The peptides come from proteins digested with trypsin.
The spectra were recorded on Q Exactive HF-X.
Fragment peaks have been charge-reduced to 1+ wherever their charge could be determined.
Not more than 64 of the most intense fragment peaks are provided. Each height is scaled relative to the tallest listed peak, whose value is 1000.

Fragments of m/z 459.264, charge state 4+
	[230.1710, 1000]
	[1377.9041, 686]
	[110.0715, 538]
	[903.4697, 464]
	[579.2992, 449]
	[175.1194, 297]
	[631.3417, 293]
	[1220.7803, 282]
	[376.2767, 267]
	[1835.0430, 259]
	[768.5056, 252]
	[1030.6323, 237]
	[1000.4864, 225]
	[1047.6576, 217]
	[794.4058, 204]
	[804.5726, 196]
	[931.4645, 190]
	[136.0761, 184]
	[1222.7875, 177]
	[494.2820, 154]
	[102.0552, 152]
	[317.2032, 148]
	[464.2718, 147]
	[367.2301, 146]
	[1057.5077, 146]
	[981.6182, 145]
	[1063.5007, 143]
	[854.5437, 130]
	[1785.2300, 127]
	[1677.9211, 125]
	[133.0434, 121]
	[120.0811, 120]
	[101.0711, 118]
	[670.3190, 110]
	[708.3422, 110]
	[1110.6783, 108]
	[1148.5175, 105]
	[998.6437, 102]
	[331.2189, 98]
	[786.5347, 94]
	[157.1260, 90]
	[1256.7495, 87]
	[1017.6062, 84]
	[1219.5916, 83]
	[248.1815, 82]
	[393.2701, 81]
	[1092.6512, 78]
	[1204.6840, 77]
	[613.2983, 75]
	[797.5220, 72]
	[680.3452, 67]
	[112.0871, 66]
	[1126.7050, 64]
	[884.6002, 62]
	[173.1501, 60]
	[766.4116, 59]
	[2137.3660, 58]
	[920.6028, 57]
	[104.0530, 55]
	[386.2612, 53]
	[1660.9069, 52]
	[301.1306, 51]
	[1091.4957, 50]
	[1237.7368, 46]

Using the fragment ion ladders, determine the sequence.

The neutral mass is 1833.027 Da for the 4+ precursor at m/z 459.264.

y ladder as read from the C-terminus, with water plus a proton (19.018) as the base:
y1 175.1194: +156.1016 = R
y2 331.2189: +156.0995 = R
y? 884.6002: +553.3813 = a stretch that the mass alone does not identify
y? 998.6437: +114.0435 = N
y? 1126.7050: +128.0613 = Q
MH+ exceeds the last y ion by 707.33, corresponding to a stretch that the mass alone does not identify

With a proton (1.007) as the starting point, the b ladder from the N-terminus reads:
b1 317.2032: +316.1959 = S with the terminal +229.16
b2 464.2718: +147.0686 = F
b3 579.2992: +115.0274 = D
b4 708.3422: +129.0430 = E

These steps get as far as (tmt)-SFDEQN<553.3813>RR, leaving the gaps open.

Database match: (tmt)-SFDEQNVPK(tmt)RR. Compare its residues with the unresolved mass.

553.3813: VPK(tmt), 553.379 by calculation
Calculated mass 1833.026 Da; observed 1833.027 Da.

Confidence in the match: secure, 99%
Assigned peaks: Imm-Q 101.0711 | Imm-E 102.0552 | Imm-R-NH3 112.0871 | Imm-F 120.0811 | y1 175.1194 | cleaved tag 230.1710 | b1 317.2032 | y2 331.2189 | y4++ 393.2701 | b2 464.2718 | b3 579.2992 | a4 680.3452 | b4 708.3422 | y4-NH3 768.5056 | y5 884.6002 | y6-NH3 981.6182 | y6 998.6437 | y7 1126.7050 | y8-H2O 1237.7368